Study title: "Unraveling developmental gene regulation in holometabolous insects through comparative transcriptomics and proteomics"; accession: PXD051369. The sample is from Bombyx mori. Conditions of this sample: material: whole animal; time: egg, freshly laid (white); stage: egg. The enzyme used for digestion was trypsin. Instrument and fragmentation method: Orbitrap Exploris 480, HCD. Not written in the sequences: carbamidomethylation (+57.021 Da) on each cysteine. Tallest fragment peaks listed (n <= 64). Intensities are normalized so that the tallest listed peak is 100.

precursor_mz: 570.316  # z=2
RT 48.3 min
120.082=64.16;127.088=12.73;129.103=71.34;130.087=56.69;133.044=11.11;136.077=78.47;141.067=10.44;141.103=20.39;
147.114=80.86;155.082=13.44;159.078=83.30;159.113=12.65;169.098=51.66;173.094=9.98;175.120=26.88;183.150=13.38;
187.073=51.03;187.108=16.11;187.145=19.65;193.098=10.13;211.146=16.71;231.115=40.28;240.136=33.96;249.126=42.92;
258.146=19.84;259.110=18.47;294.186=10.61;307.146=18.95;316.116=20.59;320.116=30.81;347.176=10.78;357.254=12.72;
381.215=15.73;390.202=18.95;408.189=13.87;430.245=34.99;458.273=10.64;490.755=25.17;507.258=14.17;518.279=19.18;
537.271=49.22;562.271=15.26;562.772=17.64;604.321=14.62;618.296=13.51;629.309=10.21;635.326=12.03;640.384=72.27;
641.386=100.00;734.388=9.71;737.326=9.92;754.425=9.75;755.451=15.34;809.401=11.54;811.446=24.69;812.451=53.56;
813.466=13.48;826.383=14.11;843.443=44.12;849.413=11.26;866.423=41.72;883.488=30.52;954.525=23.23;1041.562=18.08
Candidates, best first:
1. VSAAGNPLPSAR | confident, 99%
Molecular formula: C48H82N16O16 | Calculated monoisotopic mass: 1138.6095 Da | Protein: Chorion peroxidase (Bm-pxt, A0A348B065) | Species: Bombyx mori | Neutral mass: 1138.617 Da
Peak labels:
120.082=64.16 ?;127.088=12.73 ?;129.103=71.34 ?;130.087=56.69 ?;133.044=11.11 ?;136.077=78.47 ?;141.067=10.44 ?;141.103=20.39 ?;
147.114=80.86 ?;155.082=13.44 ?;159.078=83.30 ?;159.113=12.65 a2;169.098=51.66 b2-18;173.094=9.98 ?;175.120=26.88 y1;183.150=13.38 ?;
187.073=51.03 ?;187.108=16.11 b2;187.145=19.65 ?;193.098=10.13 ?;211.146=16.71 ?;231.115=40.28 ?;240.136=33.96 b3-18;249.126=42.92 ?;
258.146=19.84 b3;259.110=18.47 ?;294.186=10.61 ?;307.146=18.95 ?;316.116=20.59 ?;320.116=30.81 ?;347.176=10.78 ?;357.254=12.72 ?;
381.215=15.73 ?;390.202=18.95 ?;408.189=13.87 ?;430.245=34.99 y4;458.273=10.64 ?;490.755=25.17 ?;507.258=14.17 ?;518.279=19.18 ?;
537.271=49.22 ?;562.271=15.26 ?;562.772=17.64 ?;604.321=14.62 ?;618.296=13.51 ?;629.309=10.21 ?;635.326=12.03 ?;640.384=72.27 y6;
641.386=100.00 ?;734.388=9.71 ?;737.326=9.92 ?;754.425=9.75 y7;755.451=15.34 ?;809.401=11.54 ?;811.446=24.69 y8;812.451=53.56 ?;
813.466=13.48 ?;826.383=14.11 ?;843.443=44.12 ?;849.413=11.26 ?;866.423=41.72 ?;883.488=30.52 ?;954.525=23.23 ?;1041.562=18.08 ?